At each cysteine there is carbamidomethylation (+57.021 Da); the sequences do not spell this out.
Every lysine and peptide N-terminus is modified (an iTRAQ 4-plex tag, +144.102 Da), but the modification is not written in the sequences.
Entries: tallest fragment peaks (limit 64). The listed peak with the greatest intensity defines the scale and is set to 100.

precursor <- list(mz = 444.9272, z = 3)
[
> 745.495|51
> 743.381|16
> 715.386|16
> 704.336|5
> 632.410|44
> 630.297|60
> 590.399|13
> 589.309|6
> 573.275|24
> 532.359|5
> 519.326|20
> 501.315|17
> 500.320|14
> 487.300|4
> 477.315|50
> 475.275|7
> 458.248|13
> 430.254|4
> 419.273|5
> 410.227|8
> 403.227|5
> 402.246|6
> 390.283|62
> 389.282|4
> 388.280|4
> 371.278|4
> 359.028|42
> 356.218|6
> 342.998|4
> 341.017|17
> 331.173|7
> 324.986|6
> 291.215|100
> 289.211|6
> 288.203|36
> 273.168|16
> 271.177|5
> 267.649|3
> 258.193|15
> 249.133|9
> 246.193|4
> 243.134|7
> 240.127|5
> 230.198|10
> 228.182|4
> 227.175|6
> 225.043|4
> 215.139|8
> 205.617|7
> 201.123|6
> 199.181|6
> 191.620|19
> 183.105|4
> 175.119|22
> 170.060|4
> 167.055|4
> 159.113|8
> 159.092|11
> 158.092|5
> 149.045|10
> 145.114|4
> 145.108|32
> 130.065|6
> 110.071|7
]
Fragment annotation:
291.215  y(1)
390.283  y(2)
477.315  y(3)
590.399  y(4)
273.168  b(1)
458.248  b(3)
573.275  b(4)
630.297  b(5)
743.381  b(6)
430.254  a(3)
715.386  a(6)
145.108  tag ion
Candidate peptides:
#1 QGQDGLLSVK | 99%
Modified residues: only the fixed ones; Explained intensity: 43%; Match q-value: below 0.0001; Species: Mus musculus; Observed mass: 1331.760 Da

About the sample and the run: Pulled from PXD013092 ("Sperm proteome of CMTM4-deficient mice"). Material from Mus musculus was analysed. Sample conditions: material: sperm; itraq mix: Cmtm4 knockout and wild type. Cleavage enzyme: trypsin. These spectra were measured on Q Exactive.